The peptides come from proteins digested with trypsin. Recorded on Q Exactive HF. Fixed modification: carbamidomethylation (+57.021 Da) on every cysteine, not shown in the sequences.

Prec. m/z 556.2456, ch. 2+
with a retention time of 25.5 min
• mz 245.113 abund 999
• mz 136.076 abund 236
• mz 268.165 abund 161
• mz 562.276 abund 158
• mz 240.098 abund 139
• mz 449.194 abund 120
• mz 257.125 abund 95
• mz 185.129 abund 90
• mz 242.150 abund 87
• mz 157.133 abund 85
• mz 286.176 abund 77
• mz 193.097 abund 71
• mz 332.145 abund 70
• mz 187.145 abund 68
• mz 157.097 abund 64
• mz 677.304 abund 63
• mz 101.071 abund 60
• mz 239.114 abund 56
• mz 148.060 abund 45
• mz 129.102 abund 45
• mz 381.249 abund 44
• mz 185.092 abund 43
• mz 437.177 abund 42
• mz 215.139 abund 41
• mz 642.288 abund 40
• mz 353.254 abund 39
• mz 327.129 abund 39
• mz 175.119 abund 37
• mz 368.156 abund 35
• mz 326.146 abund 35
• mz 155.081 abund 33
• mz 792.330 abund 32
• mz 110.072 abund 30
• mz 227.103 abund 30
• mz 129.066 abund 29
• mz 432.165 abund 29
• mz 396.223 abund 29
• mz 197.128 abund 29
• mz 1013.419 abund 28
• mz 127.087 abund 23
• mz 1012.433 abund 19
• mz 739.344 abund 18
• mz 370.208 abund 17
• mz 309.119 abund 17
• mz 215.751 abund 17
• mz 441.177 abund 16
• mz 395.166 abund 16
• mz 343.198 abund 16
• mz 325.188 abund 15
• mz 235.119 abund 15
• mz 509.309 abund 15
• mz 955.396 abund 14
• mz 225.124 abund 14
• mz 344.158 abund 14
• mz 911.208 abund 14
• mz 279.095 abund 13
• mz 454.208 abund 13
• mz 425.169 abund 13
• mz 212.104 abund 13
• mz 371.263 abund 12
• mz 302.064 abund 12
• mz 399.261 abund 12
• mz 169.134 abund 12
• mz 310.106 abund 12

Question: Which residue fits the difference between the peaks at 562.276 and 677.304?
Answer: The residue mass of aspartate (D) is 115.027, which matches the gap of 115.028.

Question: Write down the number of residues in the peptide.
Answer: Number of residues: 10.

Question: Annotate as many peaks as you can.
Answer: [(129.102, "a2"), (136.076, "imm(Y)"), (157.097, "b2"), (175.119, "y1"), (432.165, "y4-NH3"), (449.194, "y4"), (562.276, "y5"), (677.304, "y6"), (792.330, "y7"), (955.396, "y8")]

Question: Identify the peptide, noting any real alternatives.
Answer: VGYDDIGGCR
Est. probability: 0.99